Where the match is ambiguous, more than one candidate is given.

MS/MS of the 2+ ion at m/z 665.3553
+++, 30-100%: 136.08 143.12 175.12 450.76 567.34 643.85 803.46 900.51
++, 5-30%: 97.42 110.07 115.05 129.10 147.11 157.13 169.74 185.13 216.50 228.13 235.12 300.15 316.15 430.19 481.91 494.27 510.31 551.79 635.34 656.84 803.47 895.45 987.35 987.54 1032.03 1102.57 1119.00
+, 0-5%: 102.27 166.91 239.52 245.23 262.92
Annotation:
175.12	y(1)
510.31	y(4)
567.34	y(5)
803.46	y(7)
900.51	y(8)
450.76	y(8)²⁺
987.54	y(9)
494.27	y(9)²⁺
1102.57	y(10)
551.79	y(10)²⁺
115.05	b(1)
228.13	b(2)
430.19	b(4)
656.84	parent-NH3²⁺
235.12	internal PH
110.07	H immonium
Putative IDs:
* [Carbamyl]-ALDSPHVGHVVR (confidence 80%)

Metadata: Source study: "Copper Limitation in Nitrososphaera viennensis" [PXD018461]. Sampled organism(s): Nitrososphaera viennensis EN76. Sample conditions: strain: EN76; material: cells; treatment: copper limitation (TETA chelator); time: 13 days; extract: TRIzol protein extract. The proteins were cleaved with trypsin. Mass spectrometer: Q Exactive Plus. Processing: isotope clusters collapsed and converted to charge 1; other peaks left as measured.